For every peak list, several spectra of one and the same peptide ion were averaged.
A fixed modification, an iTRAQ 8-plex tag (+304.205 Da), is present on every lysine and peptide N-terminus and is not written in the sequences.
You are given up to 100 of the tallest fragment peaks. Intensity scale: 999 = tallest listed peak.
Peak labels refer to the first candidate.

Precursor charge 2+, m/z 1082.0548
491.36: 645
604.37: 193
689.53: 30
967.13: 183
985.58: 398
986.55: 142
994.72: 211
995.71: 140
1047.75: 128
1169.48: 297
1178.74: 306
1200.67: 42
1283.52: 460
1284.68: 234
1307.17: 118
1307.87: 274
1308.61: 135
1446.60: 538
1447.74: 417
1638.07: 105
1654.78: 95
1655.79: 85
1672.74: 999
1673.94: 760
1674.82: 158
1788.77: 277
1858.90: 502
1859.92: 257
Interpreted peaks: 1672.74 y14+; 1673.94 y14+ isotope; 491.36 b2+; 1446.60 y12+; 1283.52 y11+; 1447.74 y12+ isotope; 985.58 y8+; 1178.74 b8+; 1169.48 y10+; 1307.87 b9+; 1284.68 y11+ isotope; 994.72 b6+; 604.37 b3+; 986.55 y8+ isotope; 995.71 b6+ isotope; 1047.75 b7-H2O+; 1638.07 b12+; 1654.78 y14-H2O+; 1655.79 y14-H2O+ isotope; 689.53 a4+
Top candidate: ADLLYNAIEESNGFFR
Estimated confidence: confident, 99%
Also possible: none close
Modified residues: only the fixed ones; Formula: C91[13C]7H147N24[15N]O30; Bond coverage: 8 of 15; Order not fixed by the main ion series: A1-D2, A7-I8, E10-N12, G13-R16

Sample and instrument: The sample originates from Arabidopsis thaliana. Frag. method: CID. Fragment masses are of low resolution, good to about 0.5 m/z.